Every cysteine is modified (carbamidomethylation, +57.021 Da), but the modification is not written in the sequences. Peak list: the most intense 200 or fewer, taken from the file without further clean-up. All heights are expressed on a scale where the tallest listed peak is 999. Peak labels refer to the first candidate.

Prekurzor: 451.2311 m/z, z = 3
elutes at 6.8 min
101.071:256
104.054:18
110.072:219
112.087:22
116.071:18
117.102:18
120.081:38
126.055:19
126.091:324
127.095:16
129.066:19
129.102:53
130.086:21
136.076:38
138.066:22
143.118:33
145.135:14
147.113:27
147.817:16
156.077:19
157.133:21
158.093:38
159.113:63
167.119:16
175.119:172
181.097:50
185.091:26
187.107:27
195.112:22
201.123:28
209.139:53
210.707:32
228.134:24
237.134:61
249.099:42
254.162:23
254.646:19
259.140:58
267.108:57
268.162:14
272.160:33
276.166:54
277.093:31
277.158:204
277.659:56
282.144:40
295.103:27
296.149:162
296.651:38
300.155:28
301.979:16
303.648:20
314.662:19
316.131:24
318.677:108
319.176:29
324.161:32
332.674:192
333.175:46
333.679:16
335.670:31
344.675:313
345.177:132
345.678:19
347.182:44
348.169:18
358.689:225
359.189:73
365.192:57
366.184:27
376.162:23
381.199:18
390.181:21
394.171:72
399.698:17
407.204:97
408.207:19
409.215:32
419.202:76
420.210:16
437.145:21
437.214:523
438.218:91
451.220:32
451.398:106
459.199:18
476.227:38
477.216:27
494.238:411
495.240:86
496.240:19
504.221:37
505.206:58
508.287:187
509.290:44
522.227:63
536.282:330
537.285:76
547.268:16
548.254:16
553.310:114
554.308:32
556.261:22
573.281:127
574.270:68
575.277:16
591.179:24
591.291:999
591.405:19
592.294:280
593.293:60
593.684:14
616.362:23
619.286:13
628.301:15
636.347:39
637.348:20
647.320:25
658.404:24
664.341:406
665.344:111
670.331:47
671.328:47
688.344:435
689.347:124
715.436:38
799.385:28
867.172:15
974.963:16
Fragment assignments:
175.119,y(1) +R
276.166,y(2) +T
407.204,y(3) +M
494.238,y(4) +S
591.291,y(5) +P
296.149,y(5)^2
688.344,y(6) +P
344.675,y(6)^2
300.155,b(2) +K(+42.01)E
437.214,b(3) +H
536.282,b(4) +V
664.341,b(5) +Q
332.674,b(5)^2
381.199,b(6)^2 +P
158.093,y(1)-17
259.140,y(2)-17
390.181,y(3)-17
476.227,y(4)-18
477.216,y(4)-17
573.281,y(5)-18
574.270,y(5)-17
670.331,y(6)-18
335.670,y(6)-18^2
399.698,y(7)-18^2
282.144,b(2)-18
419.202,b(3)-18
324.161,b(5)-17^2
143.118,a(1)
272.160,a(2)
409.215,a(3)
508.287,a(4)
636.347,a(5)
167.119,internal-PP-28
185.091,internal-PS
195.112,internal-PP
209.139,internal-HV-28
228.134,internal-VQ
237.134,internal-HV
249.099,internal-EH-18
267.108,internal-EH
316.131,internal-PSM
365.192,internal-HVQ
101.071,imm(Q)
104.054,imm(M)
110.072,imm(H)
112.087,imm(R-17)
126.091,imm(K(ac)-17)
127.095,imm(K(ac)-17) iso1
296.651,y(5)^2 iso1
333.175,b(5)^2 iso1
333.679,b(5)^2 iso2
345.177,y(6)^2 iso1
345.678,y(6)^2 iso2
408.207,y(3) iso1
420.210,b(3)-18 iso1
438.218,b(3) iso1
495.240,y(4) iso1
496.240,y(4) iso2
509.290,a(4) iso1
537.285,b(4) iso1
575.277,y(5)-17 iso1
592.294,y(5) iso1
593.293,y(5) iso2
637.348,a(5) iso1
665.344,b(5) iso1
689.347,y(6) iso1
Best match: K(+42.01)EHVQPPSMTR
Confidence: 0.98
PTMs: acetylation on K1; Molecular formula: C57H94N18O18S; Calculated monoisotopic mass: 1350.6714 Da; Precursor error: +0.0 ppm; Intensity explained: 76%; Backbone bonds with an ion: 9 of 10; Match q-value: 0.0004; Species: Streptomyces coelicolor; Measured neutral mass: 1350.671 Da; Order not shown by the fragments: K1-E2

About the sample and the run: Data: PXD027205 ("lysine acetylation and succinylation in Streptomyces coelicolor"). Taxonomy: Streptomyces coelicolor. Conditions of this sample: strain: M145; material: mycelium cells; medium: TSB with 50 mM glucose; time: log phase, 2 days. The peptides come from proteins digested with trypsin. Instrument = Q Exactive HF-X; fragmentation = HCD.